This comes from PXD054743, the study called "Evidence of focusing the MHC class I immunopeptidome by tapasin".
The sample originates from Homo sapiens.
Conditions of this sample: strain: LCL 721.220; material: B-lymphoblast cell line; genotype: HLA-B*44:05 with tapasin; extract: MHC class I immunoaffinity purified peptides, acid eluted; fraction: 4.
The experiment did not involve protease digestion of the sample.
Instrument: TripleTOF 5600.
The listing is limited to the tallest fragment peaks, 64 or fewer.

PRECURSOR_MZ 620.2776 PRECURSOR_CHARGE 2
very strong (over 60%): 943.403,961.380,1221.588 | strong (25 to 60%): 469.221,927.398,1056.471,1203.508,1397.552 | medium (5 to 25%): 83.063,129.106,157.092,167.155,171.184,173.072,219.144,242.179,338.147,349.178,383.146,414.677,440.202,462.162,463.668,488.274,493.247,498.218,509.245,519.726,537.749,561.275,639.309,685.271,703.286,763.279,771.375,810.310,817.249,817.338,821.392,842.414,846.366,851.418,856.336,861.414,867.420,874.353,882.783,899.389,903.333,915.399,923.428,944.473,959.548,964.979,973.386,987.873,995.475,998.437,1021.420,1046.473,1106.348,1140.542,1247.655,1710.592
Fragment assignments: 771.375 -> y7 | 995.475 -> y9 | 703.286 -> b6 | 817.338 -> b7 | 874.353 -> b8 | 961.380 -> b9 | 685.271 -> b6-H2O | 856.336 -> b8-H2O | 1056.471 -> b10-H2O
Proposed sequence: DEHSPHNGSLF
Probability correct: 0.99
Mods: none | Chemical formula: C53H74N16O19 | Backbone bonds with an ion: 6 of 10 | Source protein: Transmembrane protein 201 (TMEM201, Q5SNT2) | Protein positions: 558-568 | Species: Homo sapiens | Measured neutral mass: 1238.541 Da | Order taken from the database: D1-E2, H3-S4, P5-H6, L10-F11